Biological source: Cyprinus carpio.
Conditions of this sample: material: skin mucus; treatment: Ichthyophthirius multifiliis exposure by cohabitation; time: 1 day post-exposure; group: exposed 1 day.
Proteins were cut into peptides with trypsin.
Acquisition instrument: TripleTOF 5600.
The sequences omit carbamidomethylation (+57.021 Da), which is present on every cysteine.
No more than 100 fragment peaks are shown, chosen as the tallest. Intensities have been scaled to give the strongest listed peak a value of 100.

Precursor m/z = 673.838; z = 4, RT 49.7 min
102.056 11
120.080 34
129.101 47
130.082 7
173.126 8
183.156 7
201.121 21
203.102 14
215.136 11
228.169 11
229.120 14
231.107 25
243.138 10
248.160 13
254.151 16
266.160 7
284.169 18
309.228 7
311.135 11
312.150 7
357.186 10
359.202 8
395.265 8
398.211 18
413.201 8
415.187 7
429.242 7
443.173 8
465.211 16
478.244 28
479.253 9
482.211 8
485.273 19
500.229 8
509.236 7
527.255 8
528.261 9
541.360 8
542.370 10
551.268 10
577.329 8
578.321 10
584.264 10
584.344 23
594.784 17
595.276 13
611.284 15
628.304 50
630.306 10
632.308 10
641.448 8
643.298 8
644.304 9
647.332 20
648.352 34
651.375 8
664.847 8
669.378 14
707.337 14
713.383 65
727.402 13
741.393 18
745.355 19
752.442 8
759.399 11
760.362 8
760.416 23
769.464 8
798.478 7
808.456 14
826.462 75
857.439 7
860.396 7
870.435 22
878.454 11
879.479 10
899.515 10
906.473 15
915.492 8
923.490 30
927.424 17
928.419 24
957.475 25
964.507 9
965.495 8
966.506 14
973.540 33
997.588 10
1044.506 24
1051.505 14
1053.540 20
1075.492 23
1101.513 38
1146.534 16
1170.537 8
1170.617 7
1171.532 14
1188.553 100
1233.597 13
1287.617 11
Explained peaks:
102.056: E immonium
120.080: b2-H2O++
129.101: y1-H2O
203.102: internal TT
229.120: internal VE
243.138: b4++
266.160: y2-H2O
284.169: y2
398.211: y3
485.273: b4
527.255: y4
551.268: y10++
584.344: b5
594.784: y11++
611.284: y5-NH3
628.304: y5
644.304: y12++
713.383: b6
741.393: y6
745.355: y14++
798.478: a7
808.456: b7-H2O
826.462: b7
860.396: y16++
870.435: y7
957.475: y8
973.540: b8
1044.506: y9
1101.513: y10
1170.537: y11-H2O
1171.532: y11-NH3
1188.553: y11
1287.617: y12
Sequence: KQVEVELFTETTVSGSSEITENHK
Chance of being right: 0.99
Alternative assignments: none in contention
Modifications: none
Matched intensity: 50%
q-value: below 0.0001
Order taken from the database: K1-E4, T9-E10, H23-K24